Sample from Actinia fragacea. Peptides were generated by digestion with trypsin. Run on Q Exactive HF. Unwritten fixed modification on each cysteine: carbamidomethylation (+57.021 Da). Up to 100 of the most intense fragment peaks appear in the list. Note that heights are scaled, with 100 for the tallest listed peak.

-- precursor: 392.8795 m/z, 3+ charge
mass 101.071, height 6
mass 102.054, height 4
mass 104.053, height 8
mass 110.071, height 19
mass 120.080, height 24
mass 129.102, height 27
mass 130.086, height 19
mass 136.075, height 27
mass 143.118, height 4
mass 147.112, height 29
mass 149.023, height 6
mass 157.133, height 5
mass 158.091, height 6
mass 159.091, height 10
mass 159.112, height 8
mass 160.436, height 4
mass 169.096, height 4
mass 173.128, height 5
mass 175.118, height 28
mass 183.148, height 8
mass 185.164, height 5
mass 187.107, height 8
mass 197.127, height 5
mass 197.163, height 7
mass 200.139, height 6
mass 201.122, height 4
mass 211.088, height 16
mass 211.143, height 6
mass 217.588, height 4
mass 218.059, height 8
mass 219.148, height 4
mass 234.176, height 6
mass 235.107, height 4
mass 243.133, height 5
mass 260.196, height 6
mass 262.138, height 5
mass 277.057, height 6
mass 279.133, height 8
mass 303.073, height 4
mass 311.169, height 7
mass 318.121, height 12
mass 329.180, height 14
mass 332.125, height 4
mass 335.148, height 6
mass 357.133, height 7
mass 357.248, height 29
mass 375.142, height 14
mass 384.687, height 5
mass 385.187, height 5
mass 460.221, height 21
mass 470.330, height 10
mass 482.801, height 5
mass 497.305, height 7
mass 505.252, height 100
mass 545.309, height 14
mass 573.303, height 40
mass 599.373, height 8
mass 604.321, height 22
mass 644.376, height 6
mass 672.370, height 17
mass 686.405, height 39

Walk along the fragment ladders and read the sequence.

Taking the precursor at m/z 392.8795 with its charge of 3+, we get a neutral mass of 1175.617 Da.

Start at 19.018 (water plus a proton) and follow the y series from the C-terminus:
y1 175.118: +156.100 = R
y2 335.148: +160.030 = C(+57.02)
y4 505.252: +170.104 = a gap that may be A + V, or G + L/I (this step gives no order)
y5 604.321: +99.069 = V
Interval from the last y ion to the full peptide (MH+): 572.30 = a gap of unknown composition

b ladder as read from the N-terminus, with a proton (1.007) as the base:
b2 200.139: +199.132 = a gap that may be A + K (this step gives no order)
b3 329.180: +129.041 = E
b4 460.221: +131.041 = M
b5 573.303: +113.082 = L/I
b6 672.370: +99.067 = V

Result: <199.132>EMLV<170.104>CR, incomplete where a mass is shown. Mass does not tell L from I, so L stands for either.

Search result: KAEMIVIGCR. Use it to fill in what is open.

KA accounts for the 199.132 gap (calc. 199.132).
IG accounts for the 170.104 gap (calc. 170.106).
The peptide's calculated mass is 1175.615 Da.

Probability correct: 0.99
Peak identities:
y1 175.12
y2 335.15
y4 505.25
y5 604.32
b2 200.14
b3 329.18
b4 460.22
b5 573.30
b6 672.37
y1-NH3 158.09
y2-NH3 318.12
y3-NH3 375.14
b3-H2O 311.17
a5 545.31
a6 644.38
int AEM 332.13
imm E 102.05
imm M 104.05